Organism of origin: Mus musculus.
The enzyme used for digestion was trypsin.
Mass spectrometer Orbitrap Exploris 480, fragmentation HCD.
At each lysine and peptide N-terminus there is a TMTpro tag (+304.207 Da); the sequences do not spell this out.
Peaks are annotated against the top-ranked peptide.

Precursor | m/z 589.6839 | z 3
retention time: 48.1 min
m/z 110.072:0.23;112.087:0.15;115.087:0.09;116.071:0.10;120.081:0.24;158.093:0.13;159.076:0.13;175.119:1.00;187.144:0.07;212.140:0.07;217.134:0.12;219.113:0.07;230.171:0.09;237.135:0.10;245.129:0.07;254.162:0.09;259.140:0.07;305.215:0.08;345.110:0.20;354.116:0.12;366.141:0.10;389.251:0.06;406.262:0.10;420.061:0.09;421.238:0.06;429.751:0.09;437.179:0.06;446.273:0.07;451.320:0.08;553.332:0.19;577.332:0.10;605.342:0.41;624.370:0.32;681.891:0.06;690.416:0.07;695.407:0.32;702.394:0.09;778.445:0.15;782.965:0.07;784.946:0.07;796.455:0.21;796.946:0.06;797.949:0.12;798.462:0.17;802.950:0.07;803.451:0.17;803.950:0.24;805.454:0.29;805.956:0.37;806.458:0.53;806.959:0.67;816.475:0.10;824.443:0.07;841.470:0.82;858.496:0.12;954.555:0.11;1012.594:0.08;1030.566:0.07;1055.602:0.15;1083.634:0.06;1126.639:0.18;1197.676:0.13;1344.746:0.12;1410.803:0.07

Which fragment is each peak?
ion	m/z
y1 +R	175.119
y5	605.342
y7 +PR	858.496
y7^2+	429.751
b1 +T	406.262
b2 +F	553.332
b3 +A	624.370
b4 +A	695.407
b5 +T	796.455
y1-NH3	158.093
y7-NH3	841.470
y7-NH3^2+	421.238
y8-NH3	954.555
y9-NH3	1055.602
y10-NH3	1126.639
y11-NH3	1197.676
y12-NH3	1344.746
b5-H2O	778.445
int(PF-CO)	217.134
int(FA)	219.113
int(PF)	245.129
int(PR)	254.162
R-NH3 immonium	112.087
F immonium	120.081
cleaved tag	305.215

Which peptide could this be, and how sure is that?
TFAATIPRPFSVR - 0.99

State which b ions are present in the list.
b1, b2, b3, b4 and b5.

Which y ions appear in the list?
y1, y5 and y7.

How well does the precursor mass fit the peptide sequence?
We calculate m/z 589.6794, so the error is +7.6 ppm.

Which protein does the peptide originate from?
Phenylalanine-4-hydroxylase (Pah, P16331), residues 401 to 413.